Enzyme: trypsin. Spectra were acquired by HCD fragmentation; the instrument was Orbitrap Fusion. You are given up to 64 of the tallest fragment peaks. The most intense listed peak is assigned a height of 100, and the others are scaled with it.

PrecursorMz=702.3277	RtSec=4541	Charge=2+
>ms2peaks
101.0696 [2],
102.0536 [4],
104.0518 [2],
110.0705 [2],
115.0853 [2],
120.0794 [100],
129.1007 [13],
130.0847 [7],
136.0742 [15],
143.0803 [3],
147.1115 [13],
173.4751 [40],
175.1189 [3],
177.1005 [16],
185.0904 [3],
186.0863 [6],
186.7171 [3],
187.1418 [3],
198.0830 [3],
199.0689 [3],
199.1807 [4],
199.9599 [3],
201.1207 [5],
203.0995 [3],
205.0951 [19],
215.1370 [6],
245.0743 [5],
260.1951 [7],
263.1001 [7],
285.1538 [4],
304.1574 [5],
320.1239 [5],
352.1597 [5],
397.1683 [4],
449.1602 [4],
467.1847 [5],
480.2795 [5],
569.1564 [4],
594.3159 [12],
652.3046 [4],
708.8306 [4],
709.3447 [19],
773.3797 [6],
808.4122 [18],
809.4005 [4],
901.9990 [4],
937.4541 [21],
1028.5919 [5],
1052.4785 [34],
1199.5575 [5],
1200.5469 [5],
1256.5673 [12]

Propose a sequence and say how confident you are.
FGFDEVDNGYLK (confident, 99%)

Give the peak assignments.
147.1115 y1, 260.1951 y2, 480.2795 y4, 594.3159 y5, 709.3447 y6, 808.4122 y7, 937.4541 y8, 1052.4785 y9, 1256.5673 y11, 205.0951 b2, 352.1597 b3, 467.1847 b4, 129.1007 y1-H2O, 130.0847 y1-NH3, 177.1005 a2, 245.0743 internal DE, 263.1001 internal FD, 320.1239 internal GFD, 449.1602 internal GFDE, 102.0536 imm(E), 120.0794 imm(F), 136.0742 imm(Y)

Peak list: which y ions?
y1, y2, y4, y5, y6, y7, y8, y9 and y11.

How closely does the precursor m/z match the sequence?
By calculation the m/z is 702.3275, which means an error of +0.2 ppm.